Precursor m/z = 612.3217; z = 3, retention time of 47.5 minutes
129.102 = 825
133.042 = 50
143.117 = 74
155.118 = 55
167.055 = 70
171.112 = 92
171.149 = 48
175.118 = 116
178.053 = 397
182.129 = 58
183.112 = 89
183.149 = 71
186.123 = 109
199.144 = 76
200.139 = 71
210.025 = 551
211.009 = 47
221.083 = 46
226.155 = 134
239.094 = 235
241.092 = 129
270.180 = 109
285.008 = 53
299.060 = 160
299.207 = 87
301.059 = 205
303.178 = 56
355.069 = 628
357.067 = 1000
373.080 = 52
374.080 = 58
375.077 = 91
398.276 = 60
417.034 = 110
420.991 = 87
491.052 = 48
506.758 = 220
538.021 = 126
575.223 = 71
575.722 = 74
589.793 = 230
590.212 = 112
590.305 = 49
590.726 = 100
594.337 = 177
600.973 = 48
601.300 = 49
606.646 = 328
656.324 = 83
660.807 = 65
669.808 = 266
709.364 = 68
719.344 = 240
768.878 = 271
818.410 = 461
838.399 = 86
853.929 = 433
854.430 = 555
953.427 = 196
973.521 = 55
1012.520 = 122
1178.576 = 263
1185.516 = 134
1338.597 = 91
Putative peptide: KAVVVC[Carbamidomethyl]PKDEDYKQR
Probability: 99%
Modified residues: carbamidomethylation on C6 | Chemical formula: C79H131N23O25S | Calculated monoisotopic mass: 1833.9407 Da | Precursor mass error: +1.4 ppm | Matched intensity: 40% | Bond coverage: 12 of 14 | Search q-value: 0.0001 | Observed mass: 1833.943 Da | Stretches of unproven order: P7-K8, Y12-K13
Peak assignments: 133.042 immonium C(cam); 175.118 y_1; 182.129 b_2-H2O; 183.112 b_2-NH3; 200.139 b_2; 270.180 internal AVV; 299.207 b_3; 303.178 y_2; 398.276 b_4; 589.793 y_9++; 594.337 y_4; 606.646 prec-NH3+++; 660.807 y_10-H2O++; 669.808 y_10++; 709.364 y_5; 719.344 y_11++; 768.878 y_12++; 818.410 y_13++; 838.399 y_6; 853.929 y_14++; 854.430 y_14++ iso1; 953.427 y_7; 1178.576 y_9; 1338.597 y_10

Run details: Organisms in this study: Homo sapiens and Mus musculus. The digesting enzyme was trypsin. The spectra were recorded on Q Exactive.